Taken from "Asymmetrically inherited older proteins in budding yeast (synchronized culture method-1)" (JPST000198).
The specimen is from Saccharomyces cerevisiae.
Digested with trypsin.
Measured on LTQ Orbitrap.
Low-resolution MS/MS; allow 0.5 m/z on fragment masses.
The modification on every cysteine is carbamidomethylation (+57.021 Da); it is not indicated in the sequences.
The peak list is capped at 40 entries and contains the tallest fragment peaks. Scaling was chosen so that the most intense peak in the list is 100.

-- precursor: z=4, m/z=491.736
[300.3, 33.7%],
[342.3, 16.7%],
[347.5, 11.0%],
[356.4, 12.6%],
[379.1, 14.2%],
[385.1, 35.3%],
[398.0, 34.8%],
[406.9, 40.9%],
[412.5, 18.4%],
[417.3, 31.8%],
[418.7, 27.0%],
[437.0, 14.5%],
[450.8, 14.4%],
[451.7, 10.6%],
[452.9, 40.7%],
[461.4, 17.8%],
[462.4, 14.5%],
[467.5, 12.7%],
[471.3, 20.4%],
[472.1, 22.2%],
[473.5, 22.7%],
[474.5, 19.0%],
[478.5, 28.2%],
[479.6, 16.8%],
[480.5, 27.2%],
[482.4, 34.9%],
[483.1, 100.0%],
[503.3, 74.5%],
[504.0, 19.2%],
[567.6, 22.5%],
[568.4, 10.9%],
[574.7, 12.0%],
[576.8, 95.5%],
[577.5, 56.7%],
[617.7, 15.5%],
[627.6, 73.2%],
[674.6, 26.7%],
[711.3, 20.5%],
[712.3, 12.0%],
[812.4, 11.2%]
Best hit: NSHTGDVTFTALDTGEHR(+6.02) [fairly high]
Mods: a heavy SILAC label on R18; Elemental formula: C75[13C]6H124N26O31; Calculated mass: 1962.9127 Da; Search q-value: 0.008; Protein match: Protein ERP5 (ERP5, P38819); Location: 85-102; Protein's organism: Saccharomyces cerevisiae; Neutral mass: 1962.915 Da; Order taken from the database: N1-V7, L12-R18
Peaks accounted for: 417.3 y7^2, 452.9 y8^2, 503.3 y9^2, 576.8 y10^2, 385.1 y10^3, 627.6 y11^2, 711.3 b7, 356.4 b7^2, 812.4 b8, 406.9 b8^2, 480.5 b9^2, 300.3 y2-H2O, 471.3 b9-H2O^2, 712.3 b7 13C